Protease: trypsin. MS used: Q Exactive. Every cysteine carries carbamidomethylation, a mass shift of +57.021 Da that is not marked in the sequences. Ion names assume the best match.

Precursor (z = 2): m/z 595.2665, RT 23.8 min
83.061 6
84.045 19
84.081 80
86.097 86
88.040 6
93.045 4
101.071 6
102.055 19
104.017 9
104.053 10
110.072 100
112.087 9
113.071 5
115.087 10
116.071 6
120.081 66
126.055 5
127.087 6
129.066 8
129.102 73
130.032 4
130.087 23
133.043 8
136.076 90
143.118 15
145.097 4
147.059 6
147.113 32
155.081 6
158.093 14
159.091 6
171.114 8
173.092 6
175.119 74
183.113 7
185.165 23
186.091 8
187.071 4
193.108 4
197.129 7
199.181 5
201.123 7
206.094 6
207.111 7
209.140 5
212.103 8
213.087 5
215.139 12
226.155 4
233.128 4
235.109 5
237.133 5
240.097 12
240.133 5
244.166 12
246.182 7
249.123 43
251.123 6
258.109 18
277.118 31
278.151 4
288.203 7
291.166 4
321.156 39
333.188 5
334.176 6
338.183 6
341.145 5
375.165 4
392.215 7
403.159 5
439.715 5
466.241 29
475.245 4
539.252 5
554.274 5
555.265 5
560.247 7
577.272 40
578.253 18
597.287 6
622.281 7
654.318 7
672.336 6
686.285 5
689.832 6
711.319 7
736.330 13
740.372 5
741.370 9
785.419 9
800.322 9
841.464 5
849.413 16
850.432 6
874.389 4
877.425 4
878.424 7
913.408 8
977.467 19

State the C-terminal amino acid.
Lysine, symbol K.

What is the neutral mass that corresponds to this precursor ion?
First m/z − 1.00728, then × 2: 1188.518 Da.

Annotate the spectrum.
mz,ion
147.113,y1 +K
291.166,y3 +GS
392.215,y4 +T
539.252,y5 +M(ox)
686.285,y6 +M(ox)
800.322,y7 +N
913.408,y8 +L
277.118,b2 +FE
129.102,y1-H2O
130.087,y1-NH3
736.330,y7-CH4SO
849.413,y8-CH4SO
249.123,a2
84.045,Imm-E-H2O
84.081,Imm-K-NH3
86.097,Imm-L/I
102.055,Imm-E
104.053,Imm-M
120.081,Imm-F

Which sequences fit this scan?
FELNM(ox)M(ox)TGSK (very high, 99%)

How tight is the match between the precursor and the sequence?
Expected m/z 595.2650; deviation +2.5 ppm.

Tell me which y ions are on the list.
y1, y3, y4, y5, y6, y7 and y8.

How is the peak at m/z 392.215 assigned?
m/z 392.215 is y4: the last 4 residues (TGSK), charge 1+.

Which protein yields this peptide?
Galectin (M513_04814, A0A085MAM6), residues 41 to 50.